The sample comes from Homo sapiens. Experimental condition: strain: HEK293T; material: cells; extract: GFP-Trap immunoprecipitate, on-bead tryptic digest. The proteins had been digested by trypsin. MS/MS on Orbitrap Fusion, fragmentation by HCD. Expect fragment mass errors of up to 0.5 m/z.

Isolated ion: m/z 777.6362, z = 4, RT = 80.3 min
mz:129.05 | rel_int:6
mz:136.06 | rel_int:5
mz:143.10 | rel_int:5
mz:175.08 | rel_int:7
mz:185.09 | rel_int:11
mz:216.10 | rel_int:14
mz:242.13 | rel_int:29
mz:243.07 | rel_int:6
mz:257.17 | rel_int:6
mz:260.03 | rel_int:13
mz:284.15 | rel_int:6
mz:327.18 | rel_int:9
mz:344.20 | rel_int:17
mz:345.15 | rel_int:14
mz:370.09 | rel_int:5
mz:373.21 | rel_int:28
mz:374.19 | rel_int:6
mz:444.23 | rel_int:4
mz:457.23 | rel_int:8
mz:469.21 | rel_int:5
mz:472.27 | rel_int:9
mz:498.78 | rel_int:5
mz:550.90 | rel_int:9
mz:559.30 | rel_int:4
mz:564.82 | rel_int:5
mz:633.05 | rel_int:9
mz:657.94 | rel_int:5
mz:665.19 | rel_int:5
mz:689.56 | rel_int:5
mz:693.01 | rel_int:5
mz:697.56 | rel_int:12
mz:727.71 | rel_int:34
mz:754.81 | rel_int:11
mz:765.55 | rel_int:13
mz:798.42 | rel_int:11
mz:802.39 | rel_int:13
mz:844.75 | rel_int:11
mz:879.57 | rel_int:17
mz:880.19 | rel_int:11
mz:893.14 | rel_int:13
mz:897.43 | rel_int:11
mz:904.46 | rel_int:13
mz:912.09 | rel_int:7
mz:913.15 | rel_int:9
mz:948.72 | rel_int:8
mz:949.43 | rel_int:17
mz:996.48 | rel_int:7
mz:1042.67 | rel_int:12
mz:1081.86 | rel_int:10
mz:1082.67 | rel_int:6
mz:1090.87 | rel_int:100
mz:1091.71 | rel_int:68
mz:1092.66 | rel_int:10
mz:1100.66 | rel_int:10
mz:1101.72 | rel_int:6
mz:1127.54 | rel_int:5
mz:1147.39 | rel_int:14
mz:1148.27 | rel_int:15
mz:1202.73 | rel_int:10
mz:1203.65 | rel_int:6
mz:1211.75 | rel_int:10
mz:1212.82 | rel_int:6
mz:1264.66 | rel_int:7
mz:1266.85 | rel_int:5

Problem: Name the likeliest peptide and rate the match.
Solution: DSGLVSQQLPWLFEKDHMVVGHWENR
Probability: 0.99

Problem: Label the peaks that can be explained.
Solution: 798.42 is y6, 897.43 is y7 +V, 996.48 is y8 +V, 498.78 is y8^2, 1127.54 is y9 +M, 1264.66 is y10 +H, 949.43 is y15^2, 1090.87 is y17^2 +PW, 1147.39 is y18^2 +L, 260.03 is b3 +DSG, 373.21 is b4 +L, 472.27 is b5 +V, 559.30 is b6 +S, 344.20 is b7^2 +Q, 185.09 is b2-H2O, 242.13 is b3-H2O, 444.23 is a5, 633.05 is y10^2 or y15^3, 727.71 is y17^3 or b13-H2O^2, 879.57 is y21^3 or y7-H2O, 374.19 is b4 M+1

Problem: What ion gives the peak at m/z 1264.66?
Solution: The identity of the m/z 1264.66 peak is y10: the last 10 residues (HMVVGHWENR), charge 1+.